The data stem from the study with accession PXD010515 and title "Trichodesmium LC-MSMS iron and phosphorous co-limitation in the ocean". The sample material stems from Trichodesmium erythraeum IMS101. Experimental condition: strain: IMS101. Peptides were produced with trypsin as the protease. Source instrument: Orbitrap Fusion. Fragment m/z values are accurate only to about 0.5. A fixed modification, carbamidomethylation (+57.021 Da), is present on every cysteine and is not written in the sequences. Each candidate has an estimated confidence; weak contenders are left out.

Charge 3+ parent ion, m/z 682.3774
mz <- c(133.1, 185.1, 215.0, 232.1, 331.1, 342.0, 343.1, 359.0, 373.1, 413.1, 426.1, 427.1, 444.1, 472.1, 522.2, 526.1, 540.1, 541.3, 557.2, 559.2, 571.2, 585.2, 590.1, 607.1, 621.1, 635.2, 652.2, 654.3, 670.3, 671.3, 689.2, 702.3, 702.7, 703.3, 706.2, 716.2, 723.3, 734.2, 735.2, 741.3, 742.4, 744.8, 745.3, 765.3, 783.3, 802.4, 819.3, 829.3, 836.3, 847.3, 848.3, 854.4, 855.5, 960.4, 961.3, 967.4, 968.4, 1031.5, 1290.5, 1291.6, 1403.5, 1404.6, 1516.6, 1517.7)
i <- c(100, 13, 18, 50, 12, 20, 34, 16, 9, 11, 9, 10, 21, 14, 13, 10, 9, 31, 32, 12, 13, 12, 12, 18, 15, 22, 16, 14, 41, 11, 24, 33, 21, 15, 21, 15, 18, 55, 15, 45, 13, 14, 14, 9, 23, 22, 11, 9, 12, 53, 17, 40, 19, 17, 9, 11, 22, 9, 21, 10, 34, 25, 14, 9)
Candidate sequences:
  LGGDEYVLLAEKDILAIVN	99%
Formula: C93H153N21O30
Mass error: +0.6 ppm
Explained intensity: 46%
Bond coverage: 11 of 18
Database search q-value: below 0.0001
Neutral mass: 2044.110 Da
Labelled peaks: y1 +N 133.1; y2 +V 232.1; b4 343.1; b5 +E 472.1; b6 +Y 635.2; b7 +V 734.2; b8 +L 847.3; b9 +L 960.4; b10 +A 1031.5; b13 +EKD 1403.5; b13^2 702.3; b14 +I 1516.6; y2-NH3 215.0; b7-H2O 716.2; b8-H2O 829.3; a5 444.1; a8 819.3; y13^2 or a7 706.2; b7 13C 735.2; b8 13C 848.3; b9 13C 961.3; b13 13C 1404.6; b14 13C 1517.7